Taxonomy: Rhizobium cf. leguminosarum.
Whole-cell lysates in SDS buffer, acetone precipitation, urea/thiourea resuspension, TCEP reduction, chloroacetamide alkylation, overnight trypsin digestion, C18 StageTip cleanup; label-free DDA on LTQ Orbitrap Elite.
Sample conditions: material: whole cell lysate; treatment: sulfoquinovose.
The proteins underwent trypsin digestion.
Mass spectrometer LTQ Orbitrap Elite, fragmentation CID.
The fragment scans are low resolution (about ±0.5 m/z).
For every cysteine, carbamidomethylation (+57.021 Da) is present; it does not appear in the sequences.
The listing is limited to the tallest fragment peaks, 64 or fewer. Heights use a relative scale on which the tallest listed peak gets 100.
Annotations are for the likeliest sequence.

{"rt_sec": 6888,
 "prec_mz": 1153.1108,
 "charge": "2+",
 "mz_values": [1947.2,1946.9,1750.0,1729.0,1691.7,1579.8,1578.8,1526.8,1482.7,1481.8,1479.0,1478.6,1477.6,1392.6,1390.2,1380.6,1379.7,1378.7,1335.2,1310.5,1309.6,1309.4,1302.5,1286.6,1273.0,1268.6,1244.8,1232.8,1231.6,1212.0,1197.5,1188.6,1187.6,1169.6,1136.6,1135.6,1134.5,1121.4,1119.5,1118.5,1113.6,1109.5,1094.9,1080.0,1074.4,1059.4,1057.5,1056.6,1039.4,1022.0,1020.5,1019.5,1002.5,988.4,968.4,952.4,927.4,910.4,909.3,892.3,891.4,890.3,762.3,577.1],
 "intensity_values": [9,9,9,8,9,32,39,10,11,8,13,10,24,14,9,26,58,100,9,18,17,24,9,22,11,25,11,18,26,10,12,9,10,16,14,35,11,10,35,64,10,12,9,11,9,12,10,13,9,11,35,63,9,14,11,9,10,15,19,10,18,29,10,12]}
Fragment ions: {"762.3": "y7", "890.3": "y8 +Q", "1019.5": "y9 +E", "1118.5": "y10 +V", "1231.6": "y11 +L", "1378.7": "y12 +F", "1477.6": "y13 +V", "1578.8": "y14 +T", "1039.4": "y19 2+", "927.4": "b9", "1074.4": "b10 +F", "1187.6": "b11 +L", "1286.6": "b12 +V", "1729.0": "b16", "1946.9": "b18 +FA", "1002.5": "y9-NH3", "1056.6": "b10-H2O", "1169.6": "b11-H2O", "1268.6": "b12-H2O", "1526.8": "b14-NH3", "891.4": "y8 iso1", "1020.5": "y9 iso1", "1119.5": "y10 iso1", "1188.6": "b11 iso1", "1232.8": "y11 iso1", "1379.7": "y12 iso1", "1478.6": "y13 iso1", "1579.8": "y14 iso1"}
Best candidate: LNEAEGLTVFLVEQNAFAALR, probability 0.99
Formula: C104H165N27O32; Calculated monoisotopic mass: 2304.2114 Da; Precursor mass error: -1.9 ppm; Matched intensity: 61%; Bonds covered: 11 of 20; Precursor neutral mass: 2304.207 Da